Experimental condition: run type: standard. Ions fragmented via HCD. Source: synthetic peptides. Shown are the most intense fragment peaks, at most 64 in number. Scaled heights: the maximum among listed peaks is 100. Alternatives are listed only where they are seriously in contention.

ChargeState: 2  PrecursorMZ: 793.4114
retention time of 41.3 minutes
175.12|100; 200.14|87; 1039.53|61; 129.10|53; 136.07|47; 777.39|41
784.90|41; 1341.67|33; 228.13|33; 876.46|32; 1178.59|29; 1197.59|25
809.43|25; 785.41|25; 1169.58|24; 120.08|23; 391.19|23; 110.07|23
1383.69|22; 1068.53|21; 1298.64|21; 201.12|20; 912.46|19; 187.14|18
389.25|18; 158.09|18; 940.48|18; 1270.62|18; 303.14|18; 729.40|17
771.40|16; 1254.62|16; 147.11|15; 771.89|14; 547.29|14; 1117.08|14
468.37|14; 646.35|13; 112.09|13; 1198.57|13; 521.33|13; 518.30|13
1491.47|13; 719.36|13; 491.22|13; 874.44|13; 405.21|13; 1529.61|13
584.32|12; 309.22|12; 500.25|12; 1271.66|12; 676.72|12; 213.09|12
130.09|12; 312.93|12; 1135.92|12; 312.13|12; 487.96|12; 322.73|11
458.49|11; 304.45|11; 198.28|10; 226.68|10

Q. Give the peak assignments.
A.
m/z 175.12: y1
m/z 200.14: a2
m/z 1039.53: y8
m/z 136.07: immonium Y
m/z 777.39: y6
m/z 784.90: prec-NH3++
m/z 1341.67: y10-NH3
m/z 228.13: b2
m/z 876.46: y7
m/z 1178.59: y9-NH3
m/z 1197.59: b9
m/z 809.43: b6
m/z 1169.58: a9
m/z 391.19: b3
m/z 1068.53: b8
m/z 1298.64: b10
m/z 389.25: y3
m/z 158.09: y1-NH3
m/z 940.48: b7
m/z 547.29: b4
m/z 646.35: y5
m/z 112.09: immonium R-NH3
m/z 518.30: y4
m/z 405.21: b6++

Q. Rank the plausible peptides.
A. NLYRYVMQETIR, probability 99%